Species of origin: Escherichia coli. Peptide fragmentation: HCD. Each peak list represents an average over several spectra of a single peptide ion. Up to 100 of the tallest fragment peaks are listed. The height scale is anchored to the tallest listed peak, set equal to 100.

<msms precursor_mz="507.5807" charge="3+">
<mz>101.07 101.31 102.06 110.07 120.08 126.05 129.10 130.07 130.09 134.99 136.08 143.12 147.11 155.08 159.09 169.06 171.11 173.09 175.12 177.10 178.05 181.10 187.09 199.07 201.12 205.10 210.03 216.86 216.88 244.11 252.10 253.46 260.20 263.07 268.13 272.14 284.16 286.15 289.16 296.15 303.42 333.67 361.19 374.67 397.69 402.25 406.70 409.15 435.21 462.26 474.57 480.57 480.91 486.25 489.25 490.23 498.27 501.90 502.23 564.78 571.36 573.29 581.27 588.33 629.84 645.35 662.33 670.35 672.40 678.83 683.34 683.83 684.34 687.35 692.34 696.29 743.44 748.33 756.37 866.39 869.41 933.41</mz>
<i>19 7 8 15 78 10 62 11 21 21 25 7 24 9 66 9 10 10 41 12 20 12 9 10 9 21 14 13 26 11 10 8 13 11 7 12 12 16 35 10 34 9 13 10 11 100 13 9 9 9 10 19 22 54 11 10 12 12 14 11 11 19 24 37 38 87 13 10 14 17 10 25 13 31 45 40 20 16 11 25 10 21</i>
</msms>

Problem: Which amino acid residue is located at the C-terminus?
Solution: Arginine, R.

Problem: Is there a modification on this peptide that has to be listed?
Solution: Yes, this peptide carries oxidation on M1.

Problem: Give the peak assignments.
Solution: 101.07 imm. Q; 102.06 imm. E; 159.09 imm. W; 175.12 y1; 199.07 b2-CH4SO; 263.07 b2; 272.14 y2-NH3; 286.15 y4-NH3++; 289.16 y2; 374.67 b6++; 402.25 y3; 486.25 prec-CH4SO+++; 564.78 y9-NH3++; 573.29 y9++; 588.33 y4; 629.84 y10++; 645.35 y5; 678.83 y11-NH3++; 684.34 b6-CH4SO; 687.35 y11++; 748.33 b6; 756.37 y6-NH3; 869.41 b8-CH4SO; 933.41 b8

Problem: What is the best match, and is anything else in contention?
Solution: {"M(+15.99)DLRESQGWLNR": "confident"}

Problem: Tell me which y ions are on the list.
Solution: y1, y2, y3, y4, y5, y9, y10 and y11.

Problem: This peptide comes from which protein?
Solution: TraT complement resistance protein (traT, P13979), residues 105 to 116.

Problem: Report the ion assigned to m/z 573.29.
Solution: Ion: y9++. m/z: 573.29. Corresponds to the last 9 residues (RESQGWLNR), charge 2+.

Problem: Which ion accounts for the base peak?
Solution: The ion y3 accounts for m/z 402.25: the last 3 residues (LNR), charge 1+.